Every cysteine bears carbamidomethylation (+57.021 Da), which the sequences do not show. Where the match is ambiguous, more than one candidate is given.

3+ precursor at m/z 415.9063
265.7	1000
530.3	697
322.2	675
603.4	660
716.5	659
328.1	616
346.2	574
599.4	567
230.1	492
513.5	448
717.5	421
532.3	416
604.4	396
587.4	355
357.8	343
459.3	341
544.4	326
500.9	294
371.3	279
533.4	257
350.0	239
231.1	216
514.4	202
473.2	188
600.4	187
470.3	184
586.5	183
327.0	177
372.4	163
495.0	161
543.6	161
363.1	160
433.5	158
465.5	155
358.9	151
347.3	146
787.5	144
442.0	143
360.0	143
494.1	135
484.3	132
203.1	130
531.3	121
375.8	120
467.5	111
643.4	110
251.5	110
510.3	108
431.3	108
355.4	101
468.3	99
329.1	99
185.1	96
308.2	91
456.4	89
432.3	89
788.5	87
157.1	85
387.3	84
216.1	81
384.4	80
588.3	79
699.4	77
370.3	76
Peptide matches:
  HAHIALATNAVK, high, 99%
Modified residues: none | Monoisotopic mass: 1244.6990 Da | Mass error: -1.5 ppm | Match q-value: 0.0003 | From protein: NADH oxidase (NOxase) (nox, Q601A3) | Precursor neutral mass: 1244.697 Da | Order not shown by the fragments: A2-H3, V11-K12
Interpreted peaks:
mz,ion
431.3,y4
216.1,y4²⁺
532.3,y5
603.4,y6
716.5,y7
787.5,y8
370.3,y11³⁺
346.2,b3
459.3,b4
230.1,b4²⁺
530.3,b5
265.7,b5²⁺
643.4,b6
322.2,b6²⁺
357.8,b7²⁺
465.5,b9²⁺
500.9,b10²⁺
699.4,y7-NH3
328.1,b3-H2O
456.4,b9-H2O²⁺
531.3,b5 isotope
788.5,y8 isotope

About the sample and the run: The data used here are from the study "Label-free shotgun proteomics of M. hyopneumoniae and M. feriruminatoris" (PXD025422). Species listed for the study: Mesomycoplasma hyopneumoniae 232 and Mycoplasma feriruminatoris. Whole-proteome label-free shotgun comparison of a slow-growing mycoplasma (M. hyopneumoniae) and a fast-growing one (M. feriruminatoris) to study proteome features linked to growth rate. Cells of each species were grown in their own medium, lysed with urea or SDS buffer, with two biological replicates per condition and species. The sample: strain: 232; material: cells; medium: Hayflick medium without glucose with 0.5% sodium pyruvate; time: 48 h growth. Proteolytic enzyme: trypsin. Note that the data were acquired on LTQ Orbitrap Velos with CID fragmentation. Fragment tolerance: 0.5 m/z.